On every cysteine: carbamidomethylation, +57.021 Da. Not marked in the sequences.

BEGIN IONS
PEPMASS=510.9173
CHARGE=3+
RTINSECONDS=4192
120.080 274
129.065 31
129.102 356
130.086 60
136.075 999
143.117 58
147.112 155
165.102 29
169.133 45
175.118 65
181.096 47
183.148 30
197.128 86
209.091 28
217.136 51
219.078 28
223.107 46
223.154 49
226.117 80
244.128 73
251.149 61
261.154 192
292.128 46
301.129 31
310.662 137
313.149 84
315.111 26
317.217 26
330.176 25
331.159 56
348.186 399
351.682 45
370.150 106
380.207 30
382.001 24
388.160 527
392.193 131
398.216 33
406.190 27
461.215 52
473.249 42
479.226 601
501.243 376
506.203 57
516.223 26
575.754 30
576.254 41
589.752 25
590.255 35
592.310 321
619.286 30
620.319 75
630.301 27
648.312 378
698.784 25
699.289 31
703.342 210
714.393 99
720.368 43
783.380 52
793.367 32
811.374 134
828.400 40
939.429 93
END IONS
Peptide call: SYHIFYQIMSNK (near certain, 99%)
Mods: none; Theoretical neutral mass: 1529.7337 Da; Bond coverage: 9 of 11; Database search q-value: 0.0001; Measured neutral mass: 1529.730 Da; Residues whose order the peaks leave open: S1-H3
Ion assignments: 147.11 [y1+] | 261.15 [y2+] | 348.19 [y3+] | 479.23 [y4+] | 592.31 [y5+] | 720.37 [y6+] | 388.16 [b3+] | 501.24 [b4+] | 648.31 [b5+] | 811.37 [b6+] | 406.19 [b6++] | 939.43 [b7+] | 129.10 [y1-H2O+] | 130.09 [y1-NH3+] | 244.13 [y2-NH3+] | 330.18 [y3-H2O+] | 331.16 [y3-NH3+] | 461.22 [y4-H2O+] | 703.34 [y6-NH3+] | 351.68 [y6-H2O++] | 370.15 [b3-H2O+] | 630.30 [b5-H2O+] | 793.37 [b6-H2O+] | 223.11 [a2+] | 473.25 [a4+] | 620.32 [a5+] | 783.38 [a6+] | 219.08 [internal-MS] | 223.15 [internal-HI-CO] | 251.15 [internal-HI] | 292.13 [internal-YQ] | 301.13 [internal-YH] | 398.22 [internal-HIF] | 120.08 [imm F] | 136.08 [imm Y]

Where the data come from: Derived from Mus musculus. Experimental condition: strain: C57BL/6J; material: quadriceps muscle; extract: multiplexed kinase inhibitor bead enrichment. Digest: trypsin. Fragmentation was carried out by HCD, with Q Exactive HF as the instrument.